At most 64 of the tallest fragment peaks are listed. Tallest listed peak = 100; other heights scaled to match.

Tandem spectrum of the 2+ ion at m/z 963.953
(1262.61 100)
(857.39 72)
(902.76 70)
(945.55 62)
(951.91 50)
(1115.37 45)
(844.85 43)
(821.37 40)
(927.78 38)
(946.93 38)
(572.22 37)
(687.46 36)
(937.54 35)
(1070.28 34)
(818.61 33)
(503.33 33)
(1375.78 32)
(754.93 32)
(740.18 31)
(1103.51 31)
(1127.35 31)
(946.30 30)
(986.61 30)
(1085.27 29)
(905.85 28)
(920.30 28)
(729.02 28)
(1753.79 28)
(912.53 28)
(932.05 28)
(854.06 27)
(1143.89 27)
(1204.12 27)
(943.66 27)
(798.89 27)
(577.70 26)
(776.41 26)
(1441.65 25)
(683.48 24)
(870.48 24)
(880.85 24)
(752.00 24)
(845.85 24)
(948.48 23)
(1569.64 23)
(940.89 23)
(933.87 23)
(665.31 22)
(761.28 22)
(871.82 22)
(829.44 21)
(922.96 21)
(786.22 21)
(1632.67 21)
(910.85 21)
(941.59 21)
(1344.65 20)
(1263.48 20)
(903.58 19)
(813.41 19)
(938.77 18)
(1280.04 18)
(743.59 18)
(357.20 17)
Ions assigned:
572.22 → y5
687.46 → y6
857.39 → y8
986.61 → y9
1115.37 → y10
1262.61 → y11
1375.78 → y12
665.31 → b6
1070.28 → b9
1127.35 → b10
1263.48 → y11 iso1
Likeliest peptide: ASM(+15.99)DMIFEEGLDNVIAR (0.50); alternatively ASMDM(+15.99)IFEEGLDNVIAR (0.45)
The peaks do not settle the modification site.
Taxon: Ceratopteris richardii
Observed mass: 1925.891 Da

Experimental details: Species sampled: Ceratopteris richardii. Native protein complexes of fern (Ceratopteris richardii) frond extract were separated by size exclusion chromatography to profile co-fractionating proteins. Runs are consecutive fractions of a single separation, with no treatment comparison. Sample conditions: run type: fraction series; material: frond extract; extract: native extract, size exclusion chromatography. Protease used: trypsin. For these measurements the instrument was Orbitrap Fusion. The fragment scans are low resolution (about ±0.5 m/z).